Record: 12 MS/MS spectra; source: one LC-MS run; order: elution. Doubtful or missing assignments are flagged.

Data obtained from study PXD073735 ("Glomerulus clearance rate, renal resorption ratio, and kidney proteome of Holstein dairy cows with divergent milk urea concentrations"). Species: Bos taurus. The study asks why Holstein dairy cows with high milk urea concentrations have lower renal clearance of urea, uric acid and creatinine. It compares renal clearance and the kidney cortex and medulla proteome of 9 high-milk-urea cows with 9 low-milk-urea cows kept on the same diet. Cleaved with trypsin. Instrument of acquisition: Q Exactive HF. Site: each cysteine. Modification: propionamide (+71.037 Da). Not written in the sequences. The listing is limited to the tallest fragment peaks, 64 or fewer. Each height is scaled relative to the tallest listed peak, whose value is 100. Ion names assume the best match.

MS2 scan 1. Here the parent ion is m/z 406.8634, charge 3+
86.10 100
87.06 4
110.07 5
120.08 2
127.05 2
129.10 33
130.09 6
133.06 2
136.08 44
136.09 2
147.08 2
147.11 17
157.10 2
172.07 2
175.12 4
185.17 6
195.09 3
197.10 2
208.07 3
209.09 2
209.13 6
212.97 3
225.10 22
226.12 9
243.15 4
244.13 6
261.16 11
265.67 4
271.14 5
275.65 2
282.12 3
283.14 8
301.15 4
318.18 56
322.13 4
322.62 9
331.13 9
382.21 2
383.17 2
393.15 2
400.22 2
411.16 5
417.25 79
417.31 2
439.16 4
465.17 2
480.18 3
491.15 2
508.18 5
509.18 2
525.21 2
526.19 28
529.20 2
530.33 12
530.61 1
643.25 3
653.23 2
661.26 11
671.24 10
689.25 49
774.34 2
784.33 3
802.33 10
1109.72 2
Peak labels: y1 (147.11), y2 (261.16), y3 (318.18), y4 (417.25), y4²⁺ (209.13), y5 (530.33), y5²⁺ (265.67), b2 (225.10), b3 (282.12), b4 (411.16), b5 (526.19), b6 (689.25), b7 (802.33), y1-H2O (129.10), y1-NH3 (130.09), y2-H2O (243.15), y2-NH3 (244.13), y3-NH3 (301.15), y4-NH3 (400.22), b4-H2O (393.15), b5-H2O (508.18), b6-H2O (671.24), b7-H2O (784.33), a2 (197.10), a4 (383.17), a6 (661.26), a7 (774.34), internal VG (157.10), internal GN (172.07), internal HG (195.09), internal VGN (271.14), internal HGQ[Deamidated]D (439.16), imm(L/I) (86.10), imm(N) (87.06), imm(H) (110.07), imm(Y) (136.08)
Peptide: SHGQ[Deamidated]DYLVGNK, probability 99%
Bond coverage: 9 of 10; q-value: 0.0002

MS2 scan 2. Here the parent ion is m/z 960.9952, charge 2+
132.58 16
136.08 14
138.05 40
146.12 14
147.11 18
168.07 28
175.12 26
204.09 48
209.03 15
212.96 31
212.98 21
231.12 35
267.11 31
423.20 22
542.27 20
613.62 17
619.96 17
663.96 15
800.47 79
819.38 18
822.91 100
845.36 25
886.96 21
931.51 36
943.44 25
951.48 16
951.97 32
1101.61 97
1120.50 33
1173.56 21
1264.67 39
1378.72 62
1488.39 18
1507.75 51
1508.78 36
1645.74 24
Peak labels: y1 (175.12), y7 (800.47), y8 (931.51), y10 (1101.61), y11 (1264.67), y12 (1378.72), y13 (1507.75), y14²⁺ (822.91), y15²⁺ (886.96), b4 (542.27), b6 (819.38), b9 (1120.50), prec-H2O²⁺ (951.48), prec-NH3²⁺ (951.97), internal HE (267.11), imm(Y) (136.08)
Peptide: FKHENYGLMPLNSTLR with an M+1 precursor, probability 99%
Bond coverage: 9 of 15; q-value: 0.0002

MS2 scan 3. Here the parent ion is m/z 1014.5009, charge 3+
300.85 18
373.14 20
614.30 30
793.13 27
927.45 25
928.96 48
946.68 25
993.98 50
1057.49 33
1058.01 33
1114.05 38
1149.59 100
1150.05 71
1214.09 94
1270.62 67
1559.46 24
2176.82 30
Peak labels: y17²⁺ (928.96), y19²⁺ (1057.49), y20²⁺ (1114.05), y21²⁺ (1149.59), y22²⁺ (1214.09), y23²⁺ (1270.62), b4 (373.14), b6 (614.30)
Peptide: GGEEKLEAIQEPLAAEREEGEESLAAER with an M+1 precursor, probability 90%
Bond coverage: 7 of 27; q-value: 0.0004

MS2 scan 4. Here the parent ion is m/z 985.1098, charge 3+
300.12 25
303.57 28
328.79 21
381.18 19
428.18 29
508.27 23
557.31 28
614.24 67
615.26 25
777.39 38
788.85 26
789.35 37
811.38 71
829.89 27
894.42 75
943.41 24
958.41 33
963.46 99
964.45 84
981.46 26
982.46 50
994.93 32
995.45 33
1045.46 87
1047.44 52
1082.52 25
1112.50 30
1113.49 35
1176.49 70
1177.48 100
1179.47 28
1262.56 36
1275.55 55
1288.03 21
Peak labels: y4 (508.27), y7 (811.38), y8 (958.41), y9 (1045.46), y10 (1176.49), y11 (1275.55), b6 (557.31), b8 (777.39), b10 (963.46), b13 (1262.56), b16²⁺ (788.85), y8-CH4SO (894.42), internal PSDQ (428.18), internal PSDQAD (614.24), b16²⁺ 13C (789.35), y10 13C (1177.48)
Peptide: SKGGNIGYGEPSDQADVVMSM[Oxidation]STDDFVK with an M+3 precursor, probability 85% / another sequence or form, probability 15%
Bond coverage: 11 of 27; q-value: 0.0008

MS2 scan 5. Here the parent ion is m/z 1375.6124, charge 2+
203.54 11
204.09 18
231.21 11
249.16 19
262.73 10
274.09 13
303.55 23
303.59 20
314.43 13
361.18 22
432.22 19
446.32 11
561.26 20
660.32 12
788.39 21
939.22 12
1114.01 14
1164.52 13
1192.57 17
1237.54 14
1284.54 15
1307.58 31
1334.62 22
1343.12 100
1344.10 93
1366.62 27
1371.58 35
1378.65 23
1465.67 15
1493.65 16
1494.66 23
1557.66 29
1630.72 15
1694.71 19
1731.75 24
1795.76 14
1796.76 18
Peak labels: y3 (361.18), y4 (432.22), y5 (561.26), y8 (788.39), y12 (1284.54), y13 (1371.58), y14 (1557.66), y15 (1694.71), y16 (1795.76), b11 (1192.57), b13 (1465.67), y13-CH4SO (1307.58), y14-CH4SO (1493.65), y15-CH4SO (1630.72), a2 (249.16), prec-CH4SO²⁺ (1343.12), y14-CH4SO 13C (1494.66), y16 13C (1796.76)
Peptide: IYFAGTETATHWSGYM[Oxidation]EGAVEAGER with an M+1 precursor, probability 90%
Bond coverage: 9 of 24; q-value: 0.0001

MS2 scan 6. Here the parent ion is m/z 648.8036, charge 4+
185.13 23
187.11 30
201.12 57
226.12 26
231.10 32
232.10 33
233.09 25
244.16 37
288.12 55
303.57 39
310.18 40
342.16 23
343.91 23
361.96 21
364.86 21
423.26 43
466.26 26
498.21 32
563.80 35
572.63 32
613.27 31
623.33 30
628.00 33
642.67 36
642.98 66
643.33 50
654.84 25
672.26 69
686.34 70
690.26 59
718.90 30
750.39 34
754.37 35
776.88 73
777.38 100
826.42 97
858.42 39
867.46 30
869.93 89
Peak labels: y2 (310.18), y3 (423.26), y5 (623.33), y6 (754.37), y7 (867.46), y13²⁺ (776.88), y14²⁺ (826.42), y15²⁺ (869.93), b3 (342.16), b6 (690.26), b16³⁺ (613.27), b6-H2O (672.26), y13²⁺ 13C (777.38)
Peptide: HFGCSSYSVANNEKEIMAEIYK with an M+1 precursor, probability 90%
Bond coverage: 10 of 21; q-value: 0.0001

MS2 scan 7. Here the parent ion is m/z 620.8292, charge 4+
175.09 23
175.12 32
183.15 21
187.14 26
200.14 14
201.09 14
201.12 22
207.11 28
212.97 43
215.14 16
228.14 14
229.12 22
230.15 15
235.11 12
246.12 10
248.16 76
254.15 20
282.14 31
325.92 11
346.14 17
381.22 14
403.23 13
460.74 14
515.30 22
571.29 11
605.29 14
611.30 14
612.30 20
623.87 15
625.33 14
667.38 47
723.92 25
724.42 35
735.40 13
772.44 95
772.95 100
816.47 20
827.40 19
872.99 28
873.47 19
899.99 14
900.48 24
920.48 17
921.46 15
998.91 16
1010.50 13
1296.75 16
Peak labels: y2 (248.16), y11²⁺ (623.87), y12²⁺ (667.38), y13²⁺ (723.92), y14²⁺ (772.44), y14³⁺ (515.30), y16²⁺ (872.99), b2 (201.09), y2-H2O (230.15), y17-NH3²⁺ (899.99), b3-H2O (282.14), y13²⁺ 13C (724.42), y14²⁺ 13C (772.95)
Peptide: EAVESFANSPLSYRPVAIALDTK with an M+2 precursor, probability 90%
Bond coverage: 7 of 22; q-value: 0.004

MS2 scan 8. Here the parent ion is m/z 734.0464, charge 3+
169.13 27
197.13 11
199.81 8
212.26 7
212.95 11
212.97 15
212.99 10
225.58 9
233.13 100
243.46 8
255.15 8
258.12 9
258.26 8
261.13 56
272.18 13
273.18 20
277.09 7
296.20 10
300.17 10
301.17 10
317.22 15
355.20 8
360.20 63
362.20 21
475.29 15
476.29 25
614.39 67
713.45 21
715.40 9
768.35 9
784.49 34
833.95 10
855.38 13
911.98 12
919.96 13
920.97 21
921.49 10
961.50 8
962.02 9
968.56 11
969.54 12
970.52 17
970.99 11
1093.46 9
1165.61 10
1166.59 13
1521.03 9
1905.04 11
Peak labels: y3 (317.22), y6 (614.39), y7 (713.45), y8 (784.49), y15²⁺ (833.95), y17²⁺ (920.97), y18²⁺ (970.52), b2 (261.13), b3 (360.20), b18²⁺ (970.99), y9-H2O (968.56), y9-NH3 (969.54), y17-H2O²⁺ (911.98), y18-H2O²⁺ (961.50), y18-NH3²⁺ (962.02), b2-CH4SO (197.13), b3-CH4SO (296.20), a2 (233.13), internal AVPS (355.20)
Peptide: M[Oxidation]LVSSEDVLHSW[Oxidation]AVPSLGLK, probability 40% / another sequence or form, probability 60%

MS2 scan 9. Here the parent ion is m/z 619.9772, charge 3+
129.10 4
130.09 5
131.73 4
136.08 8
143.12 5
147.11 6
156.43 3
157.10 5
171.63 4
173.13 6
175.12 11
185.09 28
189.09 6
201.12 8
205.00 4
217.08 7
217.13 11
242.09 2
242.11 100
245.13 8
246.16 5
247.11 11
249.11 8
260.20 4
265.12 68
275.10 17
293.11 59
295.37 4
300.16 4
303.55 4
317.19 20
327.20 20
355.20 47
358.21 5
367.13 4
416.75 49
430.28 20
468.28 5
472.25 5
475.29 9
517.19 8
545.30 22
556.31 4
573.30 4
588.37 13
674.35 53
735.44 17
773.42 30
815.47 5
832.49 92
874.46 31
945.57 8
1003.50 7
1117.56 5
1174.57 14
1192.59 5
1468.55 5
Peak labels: y1 (175.12), y2 (246.16), y3 (317.19), y4 (430.28), y5 (545.30), y6 (674.35), y7 (773.42), y8 (874.46), y9 (1003.50), y10 (1117.56), y11 (1174.57), b2 (185.09), b3 (242.11), b4 (355.20), b5 (468.28), a2 (157.10), a4 (327.20), internal IS-CO (173.13), internal SE-CO (189.09), internal IS (201.12), internal SE (217.08)
Peptide: [Formyl]-GVGIISEGNETVEDIAAR, probability 85% / another sequence or form, probability 15%
Bond coverage: 15 of 17; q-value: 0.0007

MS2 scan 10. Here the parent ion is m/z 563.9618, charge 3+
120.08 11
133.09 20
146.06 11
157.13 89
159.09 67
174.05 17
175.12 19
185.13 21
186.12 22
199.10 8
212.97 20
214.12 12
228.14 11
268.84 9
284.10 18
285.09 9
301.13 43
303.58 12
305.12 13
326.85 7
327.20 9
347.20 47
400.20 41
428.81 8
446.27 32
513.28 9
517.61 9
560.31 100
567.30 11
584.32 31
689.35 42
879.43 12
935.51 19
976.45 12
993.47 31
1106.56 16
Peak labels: y1 (175.12), y3 (347.20), y4 (446.27), y5 (560.31), y6 (689.35), y7 (879.43), y8 (993.47), y9 (1106.56), b2 (185.13), b5 (584.32), y8-NH3 (976.45), a2 (157.13), internal NV-CO (186.12), internal NV (214.12), internal IN (228.14), internal WN (301.13), internal NW[Trp->Kynurenin] (305.12), internal NVI (327.20), internal WNV (400.20), internal IWNV (513.28), imm(W) (159.09)
Peptide: AIWNVINW[Trp->Kynurenin]ENVTAR, probability 90%
Bond coverage: 9 of 13; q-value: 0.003

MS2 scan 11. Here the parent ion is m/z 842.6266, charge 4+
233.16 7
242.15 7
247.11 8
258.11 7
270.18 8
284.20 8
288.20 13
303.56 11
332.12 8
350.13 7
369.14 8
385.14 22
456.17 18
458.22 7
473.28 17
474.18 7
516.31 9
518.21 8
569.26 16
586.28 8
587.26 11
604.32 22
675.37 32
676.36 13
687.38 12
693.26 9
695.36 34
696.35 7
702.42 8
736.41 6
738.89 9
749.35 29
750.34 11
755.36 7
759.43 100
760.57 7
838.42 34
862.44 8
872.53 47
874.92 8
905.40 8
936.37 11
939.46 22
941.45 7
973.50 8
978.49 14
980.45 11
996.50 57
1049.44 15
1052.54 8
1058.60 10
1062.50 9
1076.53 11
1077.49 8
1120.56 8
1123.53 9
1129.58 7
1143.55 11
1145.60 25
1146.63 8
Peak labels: y2 (288.20), y4 (473.28), y5 (604.32), y6 (675.37), y7 (838.42), y8 (939.46), y9 (996.50), y10 (1143.55), b5 (474.18), b6 (587.26), b7 (750.34), y9-H2O (978.49), y20-NH3²⁺ (1077.49), b4-H2O (385.14), b5-H2O (456.17), b6-H2O (569.26), internal YDA (350.13)
Peptide: EDSAALYDAIM[Oxidation]NAGQEEGIDNFGTYAMNALR with an M+1 precursor, probability 70% / EDSAALYDAIM[Oxidation]N[Deamidated]AGQEEGIDNFGTYAMNALR, probability 10% / EDSAALYDAIM[Oxidation]NAGQEEGIDN[Deamidated]FGTYAMNALR, probability 5% / another sequence or form, probability 15%
A deamidated peptide is hard to tell from a heavier isotope of the unmodified one.

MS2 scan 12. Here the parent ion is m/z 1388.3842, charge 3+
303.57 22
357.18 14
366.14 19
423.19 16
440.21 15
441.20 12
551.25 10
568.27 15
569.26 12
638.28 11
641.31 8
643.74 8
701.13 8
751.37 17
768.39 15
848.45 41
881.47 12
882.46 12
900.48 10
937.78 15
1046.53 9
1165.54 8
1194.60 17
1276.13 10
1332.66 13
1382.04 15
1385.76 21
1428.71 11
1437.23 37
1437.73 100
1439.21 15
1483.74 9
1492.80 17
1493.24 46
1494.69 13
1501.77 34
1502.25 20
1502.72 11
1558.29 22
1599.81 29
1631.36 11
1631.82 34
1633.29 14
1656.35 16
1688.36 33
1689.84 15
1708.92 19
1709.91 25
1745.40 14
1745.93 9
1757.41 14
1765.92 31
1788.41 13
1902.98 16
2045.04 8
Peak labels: y8 (848.45), y13 (1385.76), y16 (1708.92), y17 (1765.92), y18 (1902.98), y27²⁺ (1501.77), y28²⁺ (1558.29), y29²⁺ (1631.82), y30²⁺ (1688.36), y32²⁺ (1788.41), b3 (357.18), b9 (1046.53), b25²⁺ (1437.23), b28²⁺ (1599.81), y27-NH3²⁺ (1493.24), y30-CH4SO²⁺ (1656.35), b4-H2O (440.21), b4-NH3 (441.20), b5-H2O (568.27), b5-NH3 (569.26), b7-H2O (768.39), b8-H2O (881.47), b8-NH3 (882.46), b25-NH3²⁺ (1428.71), prec-NH3³⁺ (1382.04), b25²⁺ 13C (1437.73), y16 13C (1709.91)
Peptide: QDLTQSLIM[Oxidation]IQ[Deamidated]PILYSYSFHGPPEPVLLDSSSILADR with an M+2 precursor, probability 85% / another sequence or form, probability 15%
Bond coverage: 13 of 36